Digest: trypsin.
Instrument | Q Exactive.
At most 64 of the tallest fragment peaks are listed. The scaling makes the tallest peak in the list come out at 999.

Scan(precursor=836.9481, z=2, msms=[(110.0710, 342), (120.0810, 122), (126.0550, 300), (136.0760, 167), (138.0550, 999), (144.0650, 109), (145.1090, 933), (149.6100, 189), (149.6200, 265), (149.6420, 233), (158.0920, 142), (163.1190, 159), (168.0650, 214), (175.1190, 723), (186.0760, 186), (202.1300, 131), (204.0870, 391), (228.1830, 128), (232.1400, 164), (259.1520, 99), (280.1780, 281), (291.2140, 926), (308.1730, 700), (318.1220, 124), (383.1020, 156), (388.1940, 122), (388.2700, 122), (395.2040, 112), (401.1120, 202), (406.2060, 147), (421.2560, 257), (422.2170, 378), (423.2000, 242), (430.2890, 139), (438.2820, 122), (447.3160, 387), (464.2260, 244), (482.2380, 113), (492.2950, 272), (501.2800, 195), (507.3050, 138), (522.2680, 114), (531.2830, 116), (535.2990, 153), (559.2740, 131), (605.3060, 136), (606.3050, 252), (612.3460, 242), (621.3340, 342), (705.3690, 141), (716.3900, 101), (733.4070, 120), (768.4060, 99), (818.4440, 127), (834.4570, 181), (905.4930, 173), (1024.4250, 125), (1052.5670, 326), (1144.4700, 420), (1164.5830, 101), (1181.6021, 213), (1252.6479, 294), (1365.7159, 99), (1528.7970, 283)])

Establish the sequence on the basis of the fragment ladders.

The neutral mass calculated from the precursor m/z 836.9481 and charge 2+ is 1671.882 Da.

The y-ion series, read from the C-terminus, with a start of 19.018 (water plus a proton):
y1 291.2140: +272.1962 = K(+144.10)
y2 447.3160: +156.1020 = R
y ion 733.4070: +286.0910 = a gap that this step does not resolve
y ion 834.4570: +101.0500 = T
y ion 905.4930: +71.0360 = A
y ion 1052.5670: +147.0740 = F
y ion 1181.6021: +129.0351 = E
y ion 1252.6479: +71.0458 = A
y ion 1365.7159: +113.0680 = L/I
Taking the last y ion from MH+ leaves 307.17 = Y with the terminal +144.10

For the b series, read from the N-terminus and start from a proton (1.007):
b1 308.1730: +307.1657 = Y with the terminal +144.10
b2 421.2560: +113.0830 = L/I
b3 492.2950: +71.0390 = A
b4 621.3340: +129.0390 = E
b5 768.4060: +147.0720 = F

Combined: (itraq4)-YLAEFAT[gap 286.0910]RK(itraq4). These steps give only the mass of each gap. Leu and Ile weigh the same, so both are written L.

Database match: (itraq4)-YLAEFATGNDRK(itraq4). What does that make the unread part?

286.0910: GND, 286.091 by calculation
The peptide's calculated mass is 1671.882 Da.

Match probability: 0.99
Identified fragments: immonium F = 120.0810 | immonium Y = 136.0760 | whole tag = 145.1090 | a1 = 280.1780 | y1 = 291.2140 | b1 = 308.1730 | b2 = 421.2560 | y2-NH3 = 430.2890 | y2 = 447.3160 | b3 = 492.2950 | b4 = 621.3340 | y5-NH3 = 716.3900 | y5 = 733.4070 | b5 = 768.4060 | y6 = 834.4570 | y7 = 905.4930 | y8 = 1052.5670 | y9-NH3 = 1164.5830 | y9 = 1181.6021 | y10 = 1252.6479 | y11 = 1365.7159